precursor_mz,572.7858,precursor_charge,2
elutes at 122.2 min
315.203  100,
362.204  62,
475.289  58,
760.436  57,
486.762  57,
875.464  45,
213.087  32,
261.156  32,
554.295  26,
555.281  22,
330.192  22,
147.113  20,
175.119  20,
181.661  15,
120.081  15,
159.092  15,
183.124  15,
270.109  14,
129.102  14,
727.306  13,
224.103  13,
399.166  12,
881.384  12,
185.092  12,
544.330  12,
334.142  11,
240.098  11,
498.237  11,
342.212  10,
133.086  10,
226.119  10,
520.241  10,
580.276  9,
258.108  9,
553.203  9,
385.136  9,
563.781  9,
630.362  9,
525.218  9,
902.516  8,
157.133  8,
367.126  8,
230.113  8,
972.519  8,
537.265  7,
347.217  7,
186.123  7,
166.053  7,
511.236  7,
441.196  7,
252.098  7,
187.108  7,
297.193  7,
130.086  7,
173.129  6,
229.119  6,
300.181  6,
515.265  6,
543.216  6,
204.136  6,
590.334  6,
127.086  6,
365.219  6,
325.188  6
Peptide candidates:
  DGPDWVITGGK	very strong, 99%
Calculated mass: 1143.5560 Da
Precursor mass error: +0.9 ppm
Intensity explained: 50%
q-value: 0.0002
Organism: Mycobacterium tuberculosis
Neutral mass: 1143.557 Da
Order taken from the database: D1-G2, W5-V6
Interpreted peaks:
129.102 y1-H2O
130.086 y1-NH3
147.113 y1
159.092 imm. W
185.092 PD-CO internal
186.123 y2-H2O
187.108 y2-NH3
204.136 y2
213.087 PD internal
252.098 b3-H2O
261.156 y3
270.109 b3
362.204 y4
367.126 b4-H2O
385.136 b4
399.166 PDW internal
475.289 y5
486.762 y9(2+)
498.237 PDWV internal
553.203 b5-H2O
563.781 parent-H2O(2+)
760.436 y7
875.464 y8
972.519 y9

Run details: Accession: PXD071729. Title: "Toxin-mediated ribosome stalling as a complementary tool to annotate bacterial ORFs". In terms of species, the sample is from Mycobacterium tuberculosis H37Rv. Enzymatic digestion was performed using trypsin. Measurements were performed with Orbitrap Eclipse as the instrument.